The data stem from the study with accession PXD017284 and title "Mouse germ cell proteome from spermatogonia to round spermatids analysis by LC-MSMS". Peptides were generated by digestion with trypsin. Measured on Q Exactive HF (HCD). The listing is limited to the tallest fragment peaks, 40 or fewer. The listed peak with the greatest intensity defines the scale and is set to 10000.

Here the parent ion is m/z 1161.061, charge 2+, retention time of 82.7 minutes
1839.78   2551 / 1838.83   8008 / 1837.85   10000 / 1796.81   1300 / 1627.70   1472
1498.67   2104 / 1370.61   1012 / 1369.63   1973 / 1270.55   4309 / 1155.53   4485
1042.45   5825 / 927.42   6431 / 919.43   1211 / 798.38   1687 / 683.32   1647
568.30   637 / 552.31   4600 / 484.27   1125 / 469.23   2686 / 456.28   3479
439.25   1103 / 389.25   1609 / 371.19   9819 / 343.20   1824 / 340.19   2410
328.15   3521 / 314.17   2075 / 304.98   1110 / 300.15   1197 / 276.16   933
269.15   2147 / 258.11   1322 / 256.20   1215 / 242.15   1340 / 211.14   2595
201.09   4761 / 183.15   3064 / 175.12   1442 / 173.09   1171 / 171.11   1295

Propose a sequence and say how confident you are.
AELGIPLEEVDLN(deam)EMDYLTR
Confidence in the match: 0.99

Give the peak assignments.
  171.11 int. LG
  173.09 a(2)
  175.12 y(1)
  183.15 int. IP-CO
  201.09 b(2)
  211.14 int. IP
  276.16 y(2)
  300.15 int. ELG
  314.17 b(3)
  340.19 int. PLE
  343.20 a(4)
  371.19 b(4)
  389.25 y(3)
  456.28 a(5)
  469.23 int. PLEE
  484.27 b(5)
  552.31 y(4)
  568.30 int. PLEEV
  683.32 int. PLEEVD
  798.38 y(6)
  919.43 y(15)++
  927.42 y(7)
  1042.45 y(8)
  1155.53 y(9)
  1270.55 y(10)
  1369.63 y(11)
  1498.67 y(12)
  1627.70 y(13)
  1837.85 y(15)